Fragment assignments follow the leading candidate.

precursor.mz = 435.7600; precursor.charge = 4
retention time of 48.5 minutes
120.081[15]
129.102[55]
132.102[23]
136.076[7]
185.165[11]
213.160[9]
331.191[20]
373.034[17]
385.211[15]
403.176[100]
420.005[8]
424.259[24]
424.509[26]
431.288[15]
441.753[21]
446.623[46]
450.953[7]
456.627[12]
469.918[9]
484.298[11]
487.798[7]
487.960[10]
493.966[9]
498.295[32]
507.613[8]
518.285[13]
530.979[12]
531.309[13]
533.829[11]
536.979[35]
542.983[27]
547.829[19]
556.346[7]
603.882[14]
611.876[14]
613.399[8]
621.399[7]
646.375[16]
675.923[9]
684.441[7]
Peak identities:
132.102 y1 +L
518.285 y4 +KEE
646.375 y5 +K
446.623 y11^3+
403.176 b3 +MRD
385.211 b6^2+ +PIR
441.753 b7^2+ +I
498.295 b8^2+ +L
547.829 b9^2+ +V
611.876 b10^2+ +K
675.923 b11^2+ +K
450.953 b11^3+
493.966 b12^3+ +E
536.979 b13^3+ +E
185.165 internal LV-CO
213.160 internal LV
Best match: MRDPIRILVKKEEL
Chance of being right: 99%
Lower-ranked matches: none close
Monoisotopic mass: 1739.0128 Da; Neutral mass: 1739.011 Da; Residues whose order the peaks leave open: M1-D3, P4-R6

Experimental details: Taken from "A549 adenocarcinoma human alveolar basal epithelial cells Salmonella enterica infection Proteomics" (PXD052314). Organisms in this study: Escherichia coli and Homo sapiens. The study asks whether proteasome-derived peptides act as antimicrobial defense peptides and how proteasome composition changes during bacterial infection. A549 lung epithelial cells were infected with Salmonella enterica for 1 or 4 hours in triplicate and analysed by whole-cell shotgun proteomics, peptidomics of proteasome-derived peptides (MAPP) and proteasome pull-down proteomics. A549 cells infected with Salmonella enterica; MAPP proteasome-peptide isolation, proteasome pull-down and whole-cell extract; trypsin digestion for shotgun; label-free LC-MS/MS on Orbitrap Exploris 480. Sample details: strain: A549; material: cells. Digestion enzyme: none used. Fragmentation was carried out by HCD, with Orbitrap Exploris 480 as the instrument.